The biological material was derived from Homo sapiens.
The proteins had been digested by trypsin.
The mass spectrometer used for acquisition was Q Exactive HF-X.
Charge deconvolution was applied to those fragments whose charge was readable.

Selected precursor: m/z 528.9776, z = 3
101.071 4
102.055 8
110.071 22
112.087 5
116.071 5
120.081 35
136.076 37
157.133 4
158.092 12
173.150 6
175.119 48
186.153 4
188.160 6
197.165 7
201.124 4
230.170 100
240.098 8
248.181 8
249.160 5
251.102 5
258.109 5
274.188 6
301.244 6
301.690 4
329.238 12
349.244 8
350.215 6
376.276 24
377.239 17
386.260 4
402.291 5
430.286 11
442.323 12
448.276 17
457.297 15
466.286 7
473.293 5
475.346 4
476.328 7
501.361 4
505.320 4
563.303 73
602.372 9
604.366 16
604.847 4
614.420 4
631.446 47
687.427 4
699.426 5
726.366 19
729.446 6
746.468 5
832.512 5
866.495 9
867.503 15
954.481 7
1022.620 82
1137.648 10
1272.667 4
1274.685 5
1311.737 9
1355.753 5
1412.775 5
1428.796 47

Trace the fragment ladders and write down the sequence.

With m/z 528.9776 and charge 3+, the precursor has a neutral mass of 1583.911 Da.

y ions read from the C-terminal end; the starting point is water plus a proton (19.018):
y1 175.119: +156.101 = R
y2 274.188: +99.069 = V
y3 631.446: +357.258 = K(+229.16)
y4 746.468: +115.022 = D
y6 1022.620: +276.152 = a gap, perhaps L/I + Y
y7 1137.648: +115.028 = tentatively D
Intact peptide (MH+) less the final y ion: 447.27 = a gap, perhaps A + F, after taking off the terminal +229.16

Stepping through the b ions from the N-terminus, beginning from a proton (1.007):
b1 377.239: +376.232 = F with the terminal +229.16
b2 448.276: +71.037 = A
b3 563.303: +115.027 = tentatively D
b4 726.366: +163.063 = Y
b6 954.481: +228.115 = a gap, perhaps D + L/I, or E + V
b7 1311.737: +357.256 = K(+229.16)
From: last b ion; to: whole peptide (MH+ - H2O); difference: 255.17 = a gap, perhaps R + V

Joining the ladders at b 726.366 and y 746.468: 113.09 = L/I

These steps get as far as (tmt)-FA[115.027 Da]YLDK(tmt)VR, leaving the gaps open. L stands for leucine or isoleucine, which have the same mass.

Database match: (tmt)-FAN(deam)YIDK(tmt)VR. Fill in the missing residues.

115.027 Da is N(deam), whose residues add up to 115.027.
The peptide's calculated mass is 1583.908 Da.

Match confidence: near certain
Peak labels: [(112.087, "immonium R-NH3"), (120.081, "immonium F"), (136.076, "immonium Y"), (158.092, "y1-NH3"), (175.119, "y1"), (230.170, "cleaved tag"), (274.188, "y2"), (349.244, "a1"), (377.239, "b1"), (430.286, "y5^2"), (448.276, "b2"), (473.293, "internal-DK(tmt)"), (563.303, "b3"), (604.847, "y8^2"), (614.420, "y3-NH3"), (631.446, "y3"), (726.366, "b4"), (729.446, "y4-NH3"), (746.468, "y4"), (954.481, "b6"), (1022.620, "y6"), (1137.648, "y7"), (1311.737, "b7")]